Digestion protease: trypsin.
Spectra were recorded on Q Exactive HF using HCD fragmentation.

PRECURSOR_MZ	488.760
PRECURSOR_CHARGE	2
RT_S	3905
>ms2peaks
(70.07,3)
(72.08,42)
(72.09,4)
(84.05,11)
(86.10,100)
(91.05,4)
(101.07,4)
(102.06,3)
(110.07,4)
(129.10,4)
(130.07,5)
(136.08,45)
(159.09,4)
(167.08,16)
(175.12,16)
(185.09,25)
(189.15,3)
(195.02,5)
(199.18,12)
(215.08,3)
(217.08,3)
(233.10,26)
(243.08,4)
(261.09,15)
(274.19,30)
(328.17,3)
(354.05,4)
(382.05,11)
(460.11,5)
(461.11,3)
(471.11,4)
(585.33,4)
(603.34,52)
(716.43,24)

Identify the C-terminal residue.
R, that is, arginine.

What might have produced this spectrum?
EMIISEVR (prob. 0.95)

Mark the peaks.
175.12 = y1 | 274.19 = y2 | 603.34 = y5 | 716.43 = y6 | 261.09 = b2 | 585.33 = y5-H2O | 243.08 = b2-H2O | 102.06 = a1 | 233.10 = a2 | 217.08 = internal SE | 72.08 = immonium V | 84.05 = immonium E-H2O | 86.10 = immonium L/I

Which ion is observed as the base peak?
The peak at m/z 86.10 is the ion immonium L/I, which here means the immonium ion of leucine or isoleucine.

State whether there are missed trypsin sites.
No site was missed.